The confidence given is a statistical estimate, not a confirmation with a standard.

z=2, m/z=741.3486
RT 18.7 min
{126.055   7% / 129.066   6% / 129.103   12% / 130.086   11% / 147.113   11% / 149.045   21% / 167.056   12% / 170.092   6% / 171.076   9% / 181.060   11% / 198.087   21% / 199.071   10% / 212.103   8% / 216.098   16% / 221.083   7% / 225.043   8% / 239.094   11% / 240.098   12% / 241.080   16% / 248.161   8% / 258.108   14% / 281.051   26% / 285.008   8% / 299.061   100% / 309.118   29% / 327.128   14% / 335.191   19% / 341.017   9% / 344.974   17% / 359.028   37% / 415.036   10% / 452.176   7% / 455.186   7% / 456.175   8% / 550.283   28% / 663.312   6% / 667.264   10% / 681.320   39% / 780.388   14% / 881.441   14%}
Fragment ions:
y1 +K	147.113
y2 +T	248.161
y3 +S	335.191
y5 +SQ	550.283
y6 +M	681.320
y7 +V	780.388
y8 +T	881.441
b2 +QS	216.098
y1-H2O	129.103
y1-NH3	130.086
y6-H2O	663.312
b2-H2O	198.087
b2-NH3	199.071
b3-NH3	327.128
b4-H2O	455.186
b4-NH3	456.175
Ranked matches:
1. QSQEQTVMSQSTK (confidence 99%)
PTMs: none
Calculated mass: 1480.6828 Da
Error: -0.1 ppm
Intensity explained: 38%
Bonds covered: 8 of 12
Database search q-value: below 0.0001
Species: Priestia megaterium
Observed mass: 1480.683 Da
Residues the ladder does not order: Q1-S2, Q3-Q5, S9-Q10

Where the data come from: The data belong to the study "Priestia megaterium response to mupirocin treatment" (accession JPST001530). The sample was sourced from Priestia megaterium NBRC 15308 = ATCC 14581. Sample conditions: strain: NBRC 15308 (ATCC 14581). Proteolytic enzyme: trypsin. Instrument used: Q Exactive.